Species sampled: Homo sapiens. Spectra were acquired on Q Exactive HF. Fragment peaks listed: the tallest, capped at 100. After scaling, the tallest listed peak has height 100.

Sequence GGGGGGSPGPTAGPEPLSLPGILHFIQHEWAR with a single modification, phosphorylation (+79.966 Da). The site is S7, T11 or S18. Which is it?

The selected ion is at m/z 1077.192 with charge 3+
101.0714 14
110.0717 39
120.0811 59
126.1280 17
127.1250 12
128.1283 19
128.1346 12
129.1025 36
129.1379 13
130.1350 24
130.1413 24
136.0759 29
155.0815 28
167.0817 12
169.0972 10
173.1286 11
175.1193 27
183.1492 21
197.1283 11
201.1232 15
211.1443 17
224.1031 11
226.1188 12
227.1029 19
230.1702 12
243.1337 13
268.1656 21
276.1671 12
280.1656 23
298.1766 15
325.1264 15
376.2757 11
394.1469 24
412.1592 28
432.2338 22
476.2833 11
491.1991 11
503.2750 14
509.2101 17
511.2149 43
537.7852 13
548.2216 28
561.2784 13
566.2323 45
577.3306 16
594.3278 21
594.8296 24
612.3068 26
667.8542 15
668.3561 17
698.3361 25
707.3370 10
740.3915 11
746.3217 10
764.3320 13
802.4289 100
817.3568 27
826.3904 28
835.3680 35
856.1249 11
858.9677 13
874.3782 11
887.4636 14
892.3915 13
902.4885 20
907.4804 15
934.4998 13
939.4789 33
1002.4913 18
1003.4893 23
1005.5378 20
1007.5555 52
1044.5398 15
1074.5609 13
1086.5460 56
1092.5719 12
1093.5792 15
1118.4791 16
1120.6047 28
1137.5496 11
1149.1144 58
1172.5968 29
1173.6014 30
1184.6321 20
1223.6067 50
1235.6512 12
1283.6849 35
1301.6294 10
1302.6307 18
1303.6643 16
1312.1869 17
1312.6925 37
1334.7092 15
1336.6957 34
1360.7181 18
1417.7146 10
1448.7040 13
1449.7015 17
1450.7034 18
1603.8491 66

Position of the modification: S7. Written out: GGGGGGS(+79.97)PGPTAGPEPLSLPGILHFIQHEWAR. Placement on S7 fits y23^2+ at 1283.6849, y24^2+ at 1312.1869 and y25^2+ at 1360.7181; placement on T11 does not. Looking at y17^2+ at 1007.5555, y20^2+ at 1149.1144 and y23^2+ at 1283.6849, the match is with S7, not with S18.

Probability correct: 0.99
Fragment assignments: 101.07: Q immonium | 110.07: H immonium | 120.08: F immonium | 155.08: int. PG | 173.13: int. LS-CO | 175.12: y1 | 183.15: int. PL-CO | 201.12: int. LS | 211.14: int. PL | 226.12: int. AGP | 227.10: int. PE | 268.17: int. LPG | 280.17: int. PLS-H2O | 298.18: int. PLS | 325.13: b6-H2O | 412.16: b7-H3PO4 | 432.23: y3 | 509.21: b8-H3PO4 | 561.28: y4 | 566.23: b9-H3PO4 | 612.31: y9^2+ | 698.34: y5 | 764.33: b11-H3PO4 | 802.43: y13^2+ | 826.39: y6 | 835.37: b12-H3PO4 | 858.97: y14^2+ | 892.39: b13-H3PO4 | 902.49: y15^2+ | 939.48: y7 | 1007.56: y17^2+ | 1044.54: precursor-H3PO4^3+ | 1086.55: y8 | 1118.48: b15-H3PO4 | 1120.60: y19^2+ | 1149.11: y20^2+ | 1184.63: y21^2+ | 1223.61: y9 | 1283.68: y23^2+ | 1312.19: y24^2+ | 1312.69: y24^2+ isotope | 1336.70: y10 | 1360.72: y25^2+ | 1603.85: y13